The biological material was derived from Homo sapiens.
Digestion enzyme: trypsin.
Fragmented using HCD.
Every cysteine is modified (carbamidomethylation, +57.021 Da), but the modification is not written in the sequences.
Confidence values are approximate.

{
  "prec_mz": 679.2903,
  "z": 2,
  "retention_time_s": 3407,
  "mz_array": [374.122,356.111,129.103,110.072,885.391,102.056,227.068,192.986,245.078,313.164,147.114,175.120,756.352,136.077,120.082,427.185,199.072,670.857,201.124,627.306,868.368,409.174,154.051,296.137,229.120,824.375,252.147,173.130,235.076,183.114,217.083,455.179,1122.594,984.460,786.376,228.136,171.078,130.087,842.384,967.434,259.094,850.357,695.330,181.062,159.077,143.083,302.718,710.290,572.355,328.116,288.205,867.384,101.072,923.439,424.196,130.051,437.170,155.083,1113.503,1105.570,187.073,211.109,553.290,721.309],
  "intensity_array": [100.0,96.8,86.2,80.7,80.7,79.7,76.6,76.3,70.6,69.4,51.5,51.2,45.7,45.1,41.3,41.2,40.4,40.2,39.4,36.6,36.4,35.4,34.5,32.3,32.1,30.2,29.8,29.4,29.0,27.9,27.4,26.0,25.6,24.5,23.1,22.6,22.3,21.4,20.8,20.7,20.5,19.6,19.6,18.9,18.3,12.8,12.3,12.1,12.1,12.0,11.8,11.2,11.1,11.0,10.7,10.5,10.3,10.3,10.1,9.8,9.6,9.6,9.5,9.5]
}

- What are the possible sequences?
    EDEVEEWQ[Deamidated]HR [very likely]
  EDEVEEWQHR[Deamidated] [long shot]

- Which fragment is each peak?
  102.056 → a(1)
110.072 → Imm-H
175.120 → y(1)
201.124 → int. EV-CO
211.109 → int. EV-H2O
217.083 → a(2)
227.068 → b(2)-H2O
229.120 → int. EV
245.078 → b(2)
259.094 → int. EE
356.111 → b(3)-H2O
374.122 → b(3)
424.196 → y(3)-NH3
455.179 → b(4)-H2O
627.306 → y(4)
756.352 → y(5)
867.384 → y(6)-H2O
868.368 → y(6)-NH3
885.391 → y(6)
967.434 → y(7)-NH3
984.460 → y(7)
1113.503 → y(8)

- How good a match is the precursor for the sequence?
  A theoretical m/z of 679.2864 puts the error at +5.8 ppm.

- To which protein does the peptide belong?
  Ezrin (EZR, P15311), residues 439 to 448.